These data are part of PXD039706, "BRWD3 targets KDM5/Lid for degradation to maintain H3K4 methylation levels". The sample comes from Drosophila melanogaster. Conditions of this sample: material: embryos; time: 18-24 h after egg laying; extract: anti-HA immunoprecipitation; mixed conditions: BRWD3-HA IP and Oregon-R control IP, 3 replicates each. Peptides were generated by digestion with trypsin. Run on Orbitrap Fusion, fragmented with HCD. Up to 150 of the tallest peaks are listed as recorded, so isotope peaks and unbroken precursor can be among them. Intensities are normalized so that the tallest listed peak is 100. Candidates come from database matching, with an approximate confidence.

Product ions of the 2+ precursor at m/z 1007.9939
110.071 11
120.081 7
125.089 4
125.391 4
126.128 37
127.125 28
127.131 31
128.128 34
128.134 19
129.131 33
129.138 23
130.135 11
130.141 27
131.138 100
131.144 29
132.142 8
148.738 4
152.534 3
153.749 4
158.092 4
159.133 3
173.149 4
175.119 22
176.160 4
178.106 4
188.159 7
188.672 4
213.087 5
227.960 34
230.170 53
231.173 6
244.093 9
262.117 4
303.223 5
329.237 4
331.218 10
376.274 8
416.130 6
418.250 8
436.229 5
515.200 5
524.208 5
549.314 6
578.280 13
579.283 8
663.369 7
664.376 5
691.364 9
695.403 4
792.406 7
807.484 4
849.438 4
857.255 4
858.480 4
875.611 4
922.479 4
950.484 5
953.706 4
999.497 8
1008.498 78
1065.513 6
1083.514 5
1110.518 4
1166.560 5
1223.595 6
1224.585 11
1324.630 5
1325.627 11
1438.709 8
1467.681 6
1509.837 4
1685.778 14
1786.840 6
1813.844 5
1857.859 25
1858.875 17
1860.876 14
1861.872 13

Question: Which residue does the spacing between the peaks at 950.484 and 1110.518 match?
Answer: Between the peaks lies a gap of 160.034, matching cysteine (C) with carbamidomethylation, for which the residue mass is 160.031.

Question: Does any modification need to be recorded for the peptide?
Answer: Yes. Reportable: a TMT 6/10/11-plex tag on the N-terminus, carbamidomethylation on C3 and carbamidomethylation on C8.

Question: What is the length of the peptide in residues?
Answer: 16 amino acid residues.

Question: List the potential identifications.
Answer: (+229.16)-TSC(+57.02)ITGTC(+57.02)INEIGGFR (very strong)

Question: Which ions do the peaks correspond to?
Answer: 131.138 is tag reporter; 230.170 is whole tag; 126.128 is tag reporter; 128.128 is tag reporter; 129.131 is tag reporter; 127.131 is tag reporter; 131.144 is tag reporter; 127.125 is tag reporter; 130.141 is tag reporter; 129.138 is tag reporter; 175.119 is y1; 128.134 is tag reporter; 578.280 is b3; 130.135 is tag reporter; 331.218 is b1; 691.364 is b4; 418.250 is b2; 132.142 is tag reporter isotope; 579.283 is b3 isotope; 663.369 is a4; 120.081 is imm. F; 792.406 is b5; 1065.513 is y9; 549.314 is y5; 1223.595 is b9; 231.173 is whole tag isotope; 436.229 is y4; 664.376 is a4 isotope; 1324.630 is y12; 303.223 is a1; 1166.560 is y10; 950.484 is b7; 1110.518 is b8; 849.438 is b6; 158.092 is y1-NH3; 262.117 is GGF internal

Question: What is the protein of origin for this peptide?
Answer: RE24628p (CG7526-RB, B3DN72), residues 991 to 1006 (not unique: other genes encoding it, 1).